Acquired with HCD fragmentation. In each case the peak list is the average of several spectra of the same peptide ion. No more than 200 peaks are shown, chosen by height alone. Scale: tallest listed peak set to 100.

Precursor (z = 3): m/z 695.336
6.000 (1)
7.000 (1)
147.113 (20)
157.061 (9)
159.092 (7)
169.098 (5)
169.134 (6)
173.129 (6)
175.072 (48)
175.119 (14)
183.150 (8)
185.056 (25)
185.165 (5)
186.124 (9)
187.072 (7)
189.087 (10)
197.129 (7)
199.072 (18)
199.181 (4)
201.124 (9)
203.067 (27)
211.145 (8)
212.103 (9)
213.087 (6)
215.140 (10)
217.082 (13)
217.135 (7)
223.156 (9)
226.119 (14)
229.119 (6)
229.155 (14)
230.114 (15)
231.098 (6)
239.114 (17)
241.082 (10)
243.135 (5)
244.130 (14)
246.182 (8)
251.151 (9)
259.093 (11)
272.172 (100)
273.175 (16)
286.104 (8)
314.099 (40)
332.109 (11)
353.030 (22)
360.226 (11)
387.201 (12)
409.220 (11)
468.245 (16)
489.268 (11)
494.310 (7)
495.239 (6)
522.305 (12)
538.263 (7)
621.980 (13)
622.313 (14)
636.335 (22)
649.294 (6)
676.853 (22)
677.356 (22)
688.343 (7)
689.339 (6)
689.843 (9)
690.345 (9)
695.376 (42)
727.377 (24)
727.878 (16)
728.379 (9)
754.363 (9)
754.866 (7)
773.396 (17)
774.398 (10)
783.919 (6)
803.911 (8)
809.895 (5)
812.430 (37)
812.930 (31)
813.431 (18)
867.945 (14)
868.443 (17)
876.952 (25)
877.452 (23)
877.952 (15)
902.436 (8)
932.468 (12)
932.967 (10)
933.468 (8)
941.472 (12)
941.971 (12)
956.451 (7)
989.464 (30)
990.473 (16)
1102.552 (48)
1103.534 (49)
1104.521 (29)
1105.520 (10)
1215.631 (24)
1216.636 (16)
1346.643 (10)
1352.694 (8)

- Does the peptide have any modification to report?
  No, nothing to report.

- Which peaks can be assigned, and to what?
  a2 (175.072), y9 (1102.552), b3-H2O (314.099), y14(2+) (812.430), y14(2+) isotope (812.930), y8 (989.464), b2 (203.067), y15(2+) (876.952), b2-H2O (185.056), y10 (1215.631), y12(2+) (727.377), y15(2+) isotope (877.452), y5 (636.335), y11(2+) isotope (677.356), y11(2+) (676.853), y1 (147.113), y14(2+) 2nd isotope (813.431), internal SE-H2O (199.072), y6 (773.396), y15-NH3(2+) (868.443), internal TH (239.114), y12(2+) isotope (727.878), y8 isotope (990.473), y10 isotope (1216.636), y15(2+) 2nd isotope (877.952), y15-H2O(2+) (867.945), y2-NH3 (229.155), internal SE (217.082), y6(2+) (387.201), y16(2+) (941.472), y16(2+) isotope (941.971), y16-H2O(2+) (932.468), y4 (489.268), y3 (360.226), b3 (332.109), internal GLTH (409.220), internal EE (259.093), internal LT (215.140), internal EE-H2O (241.082), y16-H2O(2+) isotope (932.967), internal SE-CO (189.087), y6 isotope (774.398), internal HI (251.151), y12(2+) 2nd isotope (728.379), internal LS (201.124), internal HI-CO (223.156), y14-NH3(2+) (803.911), y7 (902.436), y11 (1352.694), y2 (246.182), y16-H2O(2+) 2nd isotope (933.468), internal LT-H2O (197.129), internal EG (187.072), internal LS-CO (173.129), y8(2+) (495.239), y13(2+) (783.919), internal EE-CO (231.098)

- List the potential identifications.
  1) DSEEGLTHILSEHFENVK, probability 99%

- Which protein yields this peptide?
  Putative uncharacterized protein YbcY (ybcY, P77460), residues 161 to 178.